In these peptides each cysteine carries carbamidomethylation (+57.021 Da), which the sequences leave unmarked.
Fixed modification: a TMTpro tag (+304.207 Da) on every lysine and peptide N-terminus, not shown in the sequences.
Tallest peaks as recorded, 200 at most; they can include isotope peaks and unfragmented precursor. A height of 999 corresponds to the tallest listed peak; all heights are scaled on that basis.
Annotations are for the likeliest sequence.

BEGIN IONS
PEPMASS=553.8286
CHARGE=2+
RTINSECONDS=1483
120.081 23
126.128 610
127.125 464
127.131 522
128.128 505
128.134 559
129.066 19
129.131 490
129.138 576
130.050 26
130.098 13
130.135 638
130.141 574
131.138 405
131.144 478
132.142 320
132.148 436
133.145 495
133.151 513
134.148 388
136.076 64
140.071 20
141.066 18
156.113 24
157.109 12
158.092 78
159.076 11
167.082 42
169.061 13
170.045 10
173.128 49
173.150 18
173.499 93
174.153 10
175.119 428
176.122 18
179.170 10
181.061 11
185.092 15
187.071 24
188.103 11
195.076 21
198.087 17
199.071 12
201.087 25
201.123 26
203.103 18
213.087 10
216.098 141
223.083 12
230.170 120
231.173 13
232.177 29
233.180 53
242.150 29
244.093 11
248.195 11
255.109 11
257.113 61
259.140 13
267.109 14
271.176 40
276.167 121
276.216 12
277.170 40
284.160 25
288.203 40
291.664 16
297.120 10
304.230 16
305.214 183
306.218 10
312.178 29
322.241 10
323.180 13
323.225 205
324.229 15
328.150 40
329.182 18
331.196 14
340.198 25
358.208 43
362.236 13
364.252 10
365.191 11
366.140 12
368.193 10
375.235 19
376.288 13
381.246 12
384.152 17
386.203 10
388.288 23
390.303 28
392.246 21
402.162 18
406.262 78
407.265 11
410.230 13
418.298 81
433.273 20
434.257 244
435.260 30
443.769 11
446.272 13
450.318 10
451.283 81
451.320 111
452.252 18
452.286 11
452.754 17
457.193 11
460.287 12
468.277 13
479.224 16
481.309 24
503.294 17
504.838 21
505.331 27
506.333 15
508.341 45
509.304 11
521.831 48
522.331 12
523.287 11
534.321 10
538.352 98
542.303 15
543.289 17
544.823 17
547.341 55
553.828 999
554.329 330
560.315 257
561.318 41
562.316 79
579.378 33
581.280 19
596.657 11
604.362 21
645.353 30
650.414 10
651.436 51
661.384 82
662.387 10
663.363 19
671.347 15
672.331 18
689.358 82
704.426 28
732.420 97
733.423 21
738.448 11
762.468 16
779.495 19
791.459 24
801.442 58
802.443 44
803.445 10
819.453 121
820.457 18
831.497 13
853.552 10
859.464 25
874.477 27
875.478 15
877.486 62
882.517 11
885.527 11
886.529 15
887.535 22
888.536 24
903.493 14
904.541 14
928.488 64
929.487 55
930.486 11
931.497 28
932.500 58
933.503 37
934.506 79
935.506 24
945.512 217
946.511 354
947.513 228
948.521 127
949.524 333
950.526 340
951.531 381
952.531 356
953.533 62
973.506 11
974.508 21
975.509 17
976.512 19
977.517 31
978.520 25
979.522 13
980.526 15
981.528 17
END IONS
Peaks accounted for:
175.12  y1 +R
288.20  y2 +L
375.24  y3 +S
446.27  y4 +A
503.29  y5 +G
560.32  y6 +G
689.36  y7 +E
418.30  b1 +L
547.34  b2 +E
604.36  b3 +G
661.38  b4 +G
732.42  b5 +A
819.45  b6 +S
157.11  y1-H2O
158.09  y1-NH3
271.18  y2-NH3
358.21  y3-NH3
542.30  y6-H2O
543.29  y6-NH3
671.35  y7-H2O
672.33  y7-NH3
801.44  b6-H2O
390.30  a1
704.43  a5
791.46  a6
544.82  precursor-H2O^2
553.83  precursor^2
198.09  internal-GAS-H2O
216.10  internal-GAS
244.09  internal-EGG
329.18  internal-GASL
305.21  cleaved tag
126.13  reporter ion
127.13  reporter ion
127.13  reporter ion
128.13  reporter ion
128.13  reporter ion
129.13  reporter ion
129.14  reporter ion
130.14  reporter ion
130.14  reporter ion
131.14  reporter ion
131.14  reporter ion
132.14  reporter ion
132.15  reporter ion
133.15  reporter ion
133.15  reporter ion
134.15  reporter ion
176.12  y1 M+1
306.22  cleaved tag M+1
554.33  precursor^2 M+1
561.32  y6 M+1
662.39  b4 M+1
733.42  b5 M+1
802.44  b6-H2O M+1
803.45  b6-H2O M+2
820.46  b6 M+1
Proposed peptide: LEGGASLR (confidence 99%)
Bonds covered: 7 of 7; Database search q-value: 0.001; Precursor neutral mass: 1105.643 Da; Stretches of unproven order: none

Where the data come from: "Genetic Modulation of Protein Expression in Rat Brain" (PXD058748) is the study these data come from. Species of origin: Rattus norvegicus. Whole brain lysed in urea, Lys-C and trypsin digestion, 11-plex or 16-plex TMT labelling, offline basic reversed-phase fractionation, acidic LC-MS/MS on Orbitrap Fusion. Conditions of this sample: material: whole brain. Digestion protease: trypsin. The mass spectrometer used was Orbitrap Fusion, with HCD as the fragmentation method.